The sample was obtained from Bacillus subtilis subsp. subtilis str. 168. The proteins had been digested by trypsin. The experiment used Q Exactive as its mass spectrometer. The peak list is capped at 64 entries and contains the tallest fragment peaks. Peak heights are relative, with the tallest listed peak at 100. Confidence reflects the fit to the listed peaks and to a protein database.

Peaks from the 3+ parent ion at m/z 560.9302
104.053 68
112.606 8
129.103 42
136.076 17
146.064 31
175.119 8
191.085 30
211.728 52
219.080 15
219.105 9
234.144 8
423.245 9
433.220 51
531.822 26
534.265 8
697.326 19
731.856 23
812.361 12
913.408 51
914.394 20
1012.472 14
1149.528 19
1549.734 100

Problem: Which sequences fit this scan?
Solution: MSGGKAHVTDYSNASR, very high

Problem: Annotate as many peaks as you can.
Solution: 1549.73 y15 | 104.05 imm. M | 913.41 y8 | 191.09 a2 | 731.86 y14 2+ | 1149.53 y10 | 697.33 y6 | 136.08 imm. Y | 219.08 b2 | 1012.47 y9 | 812.36 y7 | 175.12 y1 | 534.27 y5